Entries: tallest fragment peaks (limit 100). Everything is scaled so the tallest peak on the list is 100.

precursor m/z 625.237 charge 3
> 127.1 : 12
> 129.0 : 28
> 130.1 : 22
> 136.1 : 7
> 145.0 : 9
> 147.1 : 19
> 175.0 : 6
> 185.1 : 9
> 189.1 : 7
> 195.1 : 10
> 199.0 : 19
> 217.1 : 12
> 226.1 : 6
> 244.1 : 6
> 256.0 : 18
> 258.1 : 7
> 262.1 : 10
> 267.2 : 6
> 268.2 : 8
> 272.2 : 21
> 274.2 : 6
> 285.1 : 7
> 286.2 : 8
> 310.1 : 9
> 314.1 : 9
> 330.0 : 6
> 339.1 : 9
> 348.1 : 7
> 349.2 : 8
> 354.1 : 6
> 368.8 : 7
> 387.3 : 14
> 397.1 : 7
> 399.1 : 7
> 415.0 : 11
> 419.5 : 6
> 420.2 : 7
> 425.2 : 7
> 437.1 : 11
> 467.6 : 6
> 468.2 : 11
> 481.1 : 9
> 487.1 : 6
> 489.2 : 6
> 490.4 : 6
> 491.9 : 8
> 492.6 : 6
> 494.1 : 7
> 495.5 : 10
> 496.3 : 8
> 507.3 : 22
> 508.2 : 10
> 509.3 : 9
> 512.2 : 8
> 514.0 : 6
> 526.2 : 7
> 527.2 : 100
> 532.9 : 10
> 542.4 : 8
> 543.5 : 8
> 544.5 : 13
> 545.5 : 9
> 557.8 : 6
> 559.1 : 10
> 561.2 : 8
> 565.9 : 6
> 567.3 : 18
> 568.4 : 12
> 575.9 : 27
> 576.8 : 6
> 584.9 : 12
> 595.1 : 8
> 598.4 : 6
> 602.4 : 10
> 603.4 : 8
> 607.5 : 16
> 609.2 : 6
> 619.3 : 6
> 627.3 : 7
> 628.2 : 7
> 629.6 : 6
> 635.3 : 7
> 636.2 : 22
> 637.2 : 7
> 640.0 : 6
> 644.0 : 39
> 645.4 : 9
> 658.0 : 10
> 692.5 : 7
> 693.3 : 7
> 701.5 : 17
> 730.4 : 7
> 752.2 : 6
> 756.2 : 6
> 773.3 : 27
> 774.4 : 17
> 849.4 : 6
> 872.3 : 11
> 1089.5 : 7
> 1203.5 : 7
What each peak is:
y(12)-H3PO4²⁺: 644.0
y(1)-H2O: 129.0
y(7): 773.3
y(6): 636.2
y(5): 507.3
y(1): 147.1
b(3)-H2O: 256.0
y(13)-H3PO4²⁺: 701.5
y(7) 13C: 774.4
y(7)²⁺: 387.3
b(2)-H2O: 127.1
b(8)²⁺ or y(8)²⁺: 437.1
y(8): 872.3
y(11)²⁺: 602.4
y(2): 262.1
y(5) 13C: 508.2
b(2): 145.0
b(10)-H2O²⁺: 542.4
y(3): 349.2
y(6) 13C: 637.2
y(11): 1203.5
y(4): 420.2
b(12)-H3PO4²⁺: 635.3
y(2)-H2O: 244.1
b(3): 274.2
y(5)-H2O: 489.2
Top hit: GSETDT(ph)DSEVHESASDK
Confidence: very likely, 85%
Other contenders: GSETDTDS(ph)EVHESASDK (long shot, 5%); GSET(ph)DTDSEVHESASDK (long shot, 5%)
Mods: phosphorylation on T6
Formula: C69H109N20O39P
Backbone bonds with an ion: 11 of 16
Protein match: Protein PRRC2C (Prrc2c, Q3TLH4)
Location: 1235-1251
Precursor neutral mass: 1872.689 Da
Order not fixed by the main ion series: G1-S2, T4-T6, D7-E9

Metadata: Biological source: Mus musculus. What were the spectra measured on? Orbitrap Fusion Lumos. Fragment masses are of low resolution, good to about 0.5 m/z.